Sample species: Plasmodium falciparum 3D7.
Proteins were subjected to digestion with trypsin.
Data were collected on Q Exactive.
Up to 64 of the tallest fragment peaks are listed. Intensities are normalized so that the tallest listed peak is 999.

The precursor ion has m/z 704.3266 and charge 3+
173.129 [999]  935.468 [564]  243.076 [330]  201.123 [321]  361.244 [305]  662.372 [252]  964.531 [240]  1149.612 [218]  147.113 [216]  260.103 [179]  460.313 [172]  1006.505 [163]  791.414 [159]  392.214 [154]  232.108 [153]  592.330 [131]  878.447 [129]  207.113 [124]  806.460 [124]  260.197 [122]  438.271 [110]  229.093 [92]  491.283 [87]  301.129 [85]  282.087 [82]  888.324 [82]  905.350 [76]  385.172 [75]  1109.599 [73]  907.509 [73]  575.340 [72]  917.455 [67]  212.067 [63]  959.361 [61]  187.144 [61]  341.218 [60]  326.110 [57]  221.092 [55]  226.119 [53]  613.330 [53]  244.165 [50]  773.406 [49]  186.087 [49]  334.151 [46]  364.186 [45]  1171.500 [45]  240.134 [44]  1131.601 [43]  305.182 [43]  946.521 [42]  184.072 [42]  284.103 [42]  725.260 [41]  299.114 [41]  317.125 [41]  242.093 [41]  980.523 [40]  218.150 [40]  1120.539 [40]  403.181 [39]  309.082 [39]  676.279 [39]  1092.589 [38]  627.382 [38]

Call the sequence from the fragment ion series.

The 3+ precursor at m/z 704.3266 corresponds to a neutral mass of 2109.958 Da.

Beginning at water plus a proton (19.018), read the y ions from the C-terminus:
y1 147.113: +128.095 = K
y2 260.197: +113.084 = L/I
y3 361.244: +101.047 = T
y4 460.313: +99.069 = V
y5 575.340: +115.027 = D
y6 662.372: +87.032 = S
y7 791.414: +129.042 = E
y8 878.447: +87.033 = S
y9 935.468: +57.021 = G
y10 1006.505: +71.037 = A
y11 1120.539: +114.034 = N
MH+ exceeds the last y ion by 990.43, corresponding to an unread stretch

b series, N-terminal residue first, counted from a proton (1.007):
b2 201.123: +200.116 = perhaps L/I + S, or T + V (order unknown)
b3 364.186: +163.063 = Y

Across the two ladders, b 364.186 to the complement of y 1120.539: 627.25 = an unread stretch

Partial sequence: [gap 200.116]Y[gap 627.25]NAGSESDVTLK. L stands for leucine or isoleucine, which have the same mass.

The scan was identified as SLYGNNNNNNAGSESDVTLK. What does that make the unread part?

200.116 Da is SL, whose residues add up to 200.116.
627.25 Da is GNNNNN, whose residues add up to 627.236.
Peptide mass: 2109.956 Da (calculated).

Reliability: 0.99
Peak labels:
y1	147.113
y2	260.197
y3	361.244
y4	460.313
y5	575.340
y6	662.372
y7	791.414
y8	878.447
y9	935.468
y10	1006.505
y11	1120.539
b2	201.123
b3	364.186
y7-H2O	773.406
y9-H2O	917.455
a2	173.129
internal NA	186.087
internal YG	221.092
internal NN	229.093
internal SDVT	403.181